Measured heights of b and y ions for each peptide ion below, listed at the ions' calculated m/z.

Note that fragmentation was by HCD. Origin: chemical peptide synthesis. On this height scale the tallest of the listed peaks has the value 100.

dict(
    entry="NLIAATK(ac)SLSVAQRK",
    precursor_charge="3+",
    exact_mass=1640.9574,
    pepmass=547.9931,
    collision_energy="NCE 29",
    data=[(147.113, 2, "y1"), (228.134, 23, "b2"), (341.218, 14, "b3"), (502.310, 7, "y4"), (529.819, 5, "y9++"), (580.343, 16, "y10++"), (601.378, 3, "y5"), (615.862, 30, "y11++"), (651.380, 92, "y12++"), (688.410, 10, "y6"), (707.922, 100, "y13++"), (764.464, 2, "y14++"), (801.494, 6, "y7"), (888.526, 13, "y8"), (1058.632, 4, "y9"), (1159.679, 2, "y10")]
)

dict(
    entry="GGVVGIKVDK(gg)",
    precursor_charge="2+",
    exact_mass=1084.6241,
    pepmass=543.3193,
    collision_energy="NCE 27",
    data=[(115.050, 2, "b2"), (214.119, 60, "b3"), (261.156, 12, "y1"), (313.187, 18, "b4"), (370.208, 8, "b5"), (376.183, 8, "y2"), (436.764, 24, "y7++"), (475.251, 7, "y3"), (483.293, 6, "b6"), (486.298, 36, "y8++"), (514.809, 17, "y9++"), (603.346, 19, "y4"), (710.456, 5, "b8"), (716.430, 23, "y5"), (773.452, 100, "y6"), (825.483, 10, "b9"), (872.520, 37, "y7"), (971.588, 3, "y8")]
)

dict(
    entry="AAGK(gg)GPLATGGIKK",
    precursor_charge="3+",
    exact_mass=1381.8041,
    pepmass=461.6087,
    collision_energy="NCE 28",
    data=[(143.081, 73, "b2"), (147.113, 19, "y1"), (200.103, 9, "b3"), (223.160, 1, "y4++"), (250.135, 2, "b5++"), (251.671, 13, "y5++"), (275.208, 21, "y2"), (298.661, 14, "b6++"), (302.195, 73, "y6++"), (337.713, 28, "y7++"), (355.203, 19, "b7++"), (388.292, 3, "y3"), (390.722, 8, "b8++"), (394.255, 2, "y8++"), (441.246, 6, "b9++"), (442.241, 17, "b4"), (442.782, 11, "y9++"), (445.313, 18, "y4"), (471.293, 42, "y10++"), (499.262, 17, "b5"), (502.335, 75, "y5"), (592.362, 29, "y11++"), (596.315, 5, "b6"), (603.382, 78, "y6"), (620.872, 100, "y12++"), (656.391, 35, "y13++"), (674.420, 55, "y7"), (709.399, 22, "b7"), (780.436, 14, "b8"), (787.504, 10, "y8"), (884.556, 8, "y9"), (941.578, 24, "y10"), (1108.611, 2, "b12")]
)

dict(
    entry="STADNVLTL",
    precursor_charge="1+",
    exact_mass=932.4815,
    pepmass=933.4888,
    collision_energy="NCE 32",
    data=[(189.087, 17, "b2"), (233.150, 12, "y2"), (375.151, 27, "b4"), (489.194, 55, "b5"), (588.262, 100, "b6"), (701.346, 14, "b7")]
)

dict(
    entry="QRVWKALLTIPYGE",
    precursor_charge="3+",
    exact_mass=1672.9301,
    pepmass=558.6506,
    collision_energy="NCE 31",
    data=[(148.060, 75, "y1"), (205.082, 100, "y2"), (285.167, 7, "b2"), (368.145, 13, "y3"), (384.235, 5, "b3"), (385.227, 2, "b6++"), (441.769, 7, "b7++"), (465.198, 47, "y4"), (498.311, 9, "b8++"), (548.835, 30, "b9++"), (570.315, 19, "b4"), (578.282, 2, "y5"), (605.377, 45, "b10++"), (653.903, 5, "b11++"), (698.410, 15, "b5"), (735.435, 6, "b12++"), (769.447, 5, "b6"), (882.531, 7, "b7"), (995.615, 5, "b8"), (1096.663, 4, "b9"), (1209.747, 5, "b10")]
)

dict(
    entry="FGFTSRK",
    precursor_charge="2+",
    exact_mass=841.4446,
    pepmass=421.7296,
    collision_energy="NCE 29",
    data=[(147.113, 2, "y1"), (205.097, 32, "b2"), (246.150, 3, "y4++"), (303.214, 2, "y2"), (319.685, 24, "y5++"), (348.195, 30, "y6++"), (352.166, 3, "b3"), (390.246, 17, "y3"), (491.294, 66, "y4"), (638.362, 49, "y5"), (695.383, 100, "y6")]
)

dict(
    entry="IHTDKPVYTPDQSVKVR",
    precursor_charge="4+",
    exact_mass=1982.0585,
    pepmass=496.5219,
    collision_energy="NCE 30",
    data=[(175.119, 6, "y1"), (201.645, 2, "y3++"), (251.150, 48, "b2"), (251.179, 3, "y4++"), (274.187, 7, "y2"), (294.695, 5, "y5++"), (310.179, 3, "y8+++"), (343.861, 1, "y9+++"), (346.690, 5, "b6++"), (352.198, 5, "b3"), (358.724, 17, "y6++"), (396.224, 7, "b7++"), (398.216, 2, "y10+++"), (402.282, 23, "y3"), (416.238, 5, "y7++"), (463.589, 16, "y12+++"), (464.764, 100, "y8++"), (467.225, 4, "b4"), (477.756, 3, "b8++"), (501.351, 11, "y4"), (506.288, 13, "y13+++"), (515.288, 39, "y9++"), (528.280, 7, "b9++"), (544.630, 2, "y14+++"), (578.312, 39, "y15+++"), (588.383, 18, "y5"), (595.320, 6, "b5"), (596.820, 31, "y10++"), (623.999, 10, "y16+++"), (634.320, 8, "b11++"), (646.354, 7, "y11++"), (694.880, 28, "y12++"), (698.349, 2, "b12++"), (716.441, 8, "y6"), (741.865, 1, "b13++"), (758.928, 2, "y13++"), (791.441, 2, "b7"), (816.441, 1, "y14++"), (831.468, 6, "y7"), (928.521, 25, "y8"), (954.504, 2, "b8"), (1029.569, 4, "y9"), (1055.552, 1, "b9"), (1192.632, 3, "y10")]
)

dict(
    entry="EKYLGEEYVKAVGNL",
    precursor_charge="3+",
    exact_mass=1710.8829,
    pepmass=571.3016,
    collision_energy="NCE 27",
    data=[(132.102, 100, "y1"), (211.108, 3, "b3++"), (246.145, 16, "y2"), (258.145, 5, "b2"), (303.166, 9, "y3"), (360.682, 4, "b6++"), (402.235, 3, "y4"), (421.208, 11, "b3"), (425.203, 17, "b7++"), (473.272, 3, "y5"), (506.735, 10, "b8++"), (534.292, 27, "b4"), (591.314, 9, "b5"), (601.367, 29, "y6"), (620.316, 6, "b10++"), (655.835, 26, "b11++"), (700.435, 22, "y7"), (705.369, 27, "b12++"), (720.356, 24, "b6"), (733.880, 21, "b13++"), (790.901, 52, "b14++"), (849.399, 25, "b7"), (863.499, 9, "y8"), (992.541, 3, "y9"), (1012.462, 18, "b8"), (1111.531, 20, "b9"), (1239.626, 4, "b10")]
)

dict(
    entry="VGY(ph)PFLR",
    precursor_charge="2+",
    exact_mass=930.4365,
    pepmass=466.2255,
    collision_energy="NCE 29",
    data=[(157.097, 12, "b2"), (175.119, 12, "y1"), (266.666, 14, "y4++"), (288.203, 6, "y2"), (388.181, 3, "y5++"), (400.127, 26, "b3"), (416.691, 17, "y6++"), (435.271, 7, "y3"), (532.324, 99, "y4"), (644.248, 1, "b5"), (757.332, 2, "b6"), (775.354, 28, "y5"), (832.375, 100, "y6")]
)

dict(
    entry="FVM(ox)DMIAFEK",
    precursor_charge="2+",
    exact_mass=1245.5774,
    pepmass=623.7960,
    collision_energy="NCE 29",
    data=[(147.113, 13, "y1"), (247.144, 39, "b2"), (276.155, 10, "y2"), (394.180, 10, "b3"), (423.224, 21, "y3"), (494.261, 32, "y4"), (500.728, 14, "y8++"), (509.206, 7, "b4"), (550.262, 19, "y9++"), (607.345, 21, "y5"), (640.247, 5, "b5"), (738.385, 19, "y6"), (753.331, 1, "b6"), (824.368, 1, "b7"), (853.412, 52, "y7"), (1000.448, 100, "y8"), (1099.516, 8, "y9")]
)

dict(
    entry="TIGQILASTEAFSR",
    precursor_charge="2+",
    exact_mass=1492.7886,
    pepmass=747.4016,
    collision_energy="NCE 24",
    data=[(175.119, 3, "y1"), (215.139, 36, "b2"), (262.151, 9, "y2"), (272.160, 4, "b3"), (400.219, 36, "b4"), (409.219, 8, "y3"), (480.257, 10, "y4"), (513.303, 32, "b5"), (547.796, 4, "y10++"), (609.299, 9, "y5"), (611.825, 3, "y11++"), (626.387, 13, "b6"), (640.336, 9, "y12++"), (696.878, 2, "y13++"), (697.424, 7, "b7"), (710.347, 18, "y6"), (784.456, 2, "b8"), (797.379, 59, "y7"), (868.416, 85, "y8"), (981.500, 100, "y9"), (1085.584, 1, "b11"), (1094.584, 39, "y10"), (1222.643, 3, "y11"), (1279.664, 37, "y12")]
)

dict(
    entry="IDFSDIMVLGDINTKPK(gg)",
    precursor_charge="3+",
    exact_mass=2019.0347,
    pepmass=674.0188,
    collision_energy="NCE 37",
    data=[(229.118, 20, "b2"), (261.156, 9, "y1"), (358.208, 100, "y2"), (376.187, 4, "b3"), (463.219, 6, "b4"), (486.303, 17, "y3"), (578.246, 21, "b5"), (587.351, 11, "y4"), (691.330, 11, "b6"), (701.394, 25, "y5"), (814.478, 7, "y6"), (822.370, 8, "b7"), (921.439, 4, "b8"), (929.505, 5, "y7"), (986.527, 20, "y8"), (1099.611, 10, "y9"), (1198.679, 3, "y10"), (1329.719, 2, "y11")]
)

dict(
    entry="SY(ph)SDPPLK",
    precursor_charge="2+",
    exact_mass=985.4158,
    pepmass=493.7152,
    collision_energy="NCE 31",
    data=[(147.113, 10, "y1"), (260.197, 4, "y2"), (331.069, 42, "b2"), (357.250, 14, "y3"), (418.101, 6, "b3"), (454.302, 100, "y4"), (533.128, 19, "b4"), (569.329, 1, "y5"), (630.181, 5, "b5"), (656.361, 12, "y6"), (727.233, 2, "b6"), (840.318, 2, "b7"), (899.391, 4, "y7")]
)